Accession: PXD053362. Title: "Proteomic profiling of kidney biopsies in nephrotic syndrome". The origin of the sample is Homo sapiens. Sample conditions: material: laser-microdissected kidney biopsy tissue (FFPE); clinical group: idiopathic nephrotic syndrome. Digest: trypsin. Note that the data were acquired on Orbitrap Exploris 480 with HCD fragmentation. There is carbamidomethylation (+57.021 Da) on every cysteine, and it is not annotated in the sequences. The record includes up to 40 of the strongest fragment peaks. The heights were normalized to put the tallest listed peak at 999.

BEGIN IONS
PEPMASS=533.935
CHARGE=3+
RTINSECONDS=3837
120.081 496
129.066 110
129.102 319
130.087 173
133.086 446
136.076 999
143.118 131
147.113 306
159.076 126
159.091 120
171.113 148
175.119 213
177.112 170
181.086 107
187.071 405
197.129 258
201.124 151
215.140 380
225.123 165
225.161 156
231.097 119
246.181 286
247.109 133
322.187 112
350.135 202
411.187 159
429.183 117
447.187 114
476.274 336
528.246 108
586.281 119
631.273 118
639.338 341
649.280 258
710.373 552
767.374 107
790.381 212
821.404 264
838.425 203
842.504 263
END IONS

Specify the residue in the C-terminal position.
Lysine, i.e. K.

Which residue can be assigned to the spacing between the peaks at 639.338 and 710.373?
The distance between the peaks is 71.035, which fits the residue mass of alanine (A), 71.037.

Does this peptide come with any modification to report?
Nope.

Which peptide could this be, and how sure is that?
ELGEYGLQAYTEVK
Reliability: 99%

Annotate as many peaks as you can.
129.102 = y1-18, 130.087 = y1-17, 136.076 = immonium Y, 143.118 = LG-28 internal, 147.113 = y1, 159.076 = GE-28 internal, 171.113 = LG internal, 187.071 = GE internal, 215.140 = a2, 225.123 = b2-18, 231.097 = TE internal, 246.181 = y2, 350.135 = GEY internal, 411.187 = b4-18, 476.274 = y4, 631.273 = b6-18, 639.338 = y5, 649.280 = b6, 710.373 = y6, 821.404 = y7-17, 838.425 = y7